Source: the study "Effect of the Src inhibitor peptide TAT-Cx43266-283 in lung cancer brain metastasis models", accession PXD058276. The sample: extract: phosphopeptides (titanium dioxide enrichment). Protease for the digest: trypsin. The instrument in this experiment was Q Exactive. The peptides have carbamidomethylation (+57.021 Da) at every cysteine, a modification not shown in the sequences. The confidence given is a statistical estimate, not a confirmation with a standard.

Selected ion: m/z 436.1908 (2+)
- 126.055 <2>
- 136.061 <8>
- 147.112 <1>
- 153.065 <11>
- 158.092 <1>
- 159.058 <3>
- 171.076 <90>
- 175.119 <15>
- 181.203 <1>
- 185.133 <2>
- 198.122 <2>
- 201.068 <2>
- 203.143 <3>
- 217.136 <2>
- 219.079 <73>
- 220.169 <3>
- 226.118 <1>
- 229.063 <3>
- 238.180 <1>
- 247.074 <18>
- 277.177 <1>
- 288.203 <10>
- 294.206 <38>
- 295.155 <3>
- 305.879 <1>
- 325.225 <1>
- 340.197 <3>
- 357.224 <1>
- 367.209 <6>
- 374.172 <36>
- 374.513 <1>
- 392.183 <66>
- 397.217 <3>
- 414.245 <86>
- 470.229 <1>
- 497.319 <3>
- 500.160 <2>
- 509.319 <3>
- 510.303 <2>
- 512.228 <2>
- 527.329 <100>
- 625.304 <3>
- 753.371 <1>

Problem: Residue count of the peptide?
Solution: Peptide length = 7 residues.

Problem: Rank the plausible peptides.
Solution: DMLGS[+79.9663]LR
Confidence in the match: 98%

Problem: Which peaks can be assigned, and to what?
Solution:
* 527.329 = y5-98
* 414.245 = y4-98
* 219.079 = a2
* 247.074 = b2
* 175.119 = y1
* 288.203 = y2
* 625.304 = y5
* 229.063 = b2-18
* 512.228 = y4
* 357.224 = y3-98
* 158.092 = y1-17

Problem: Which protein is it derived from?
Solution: Cdc42 effector protein 4 (Cdc42ep4, Q9JM96), residues 99 to 105.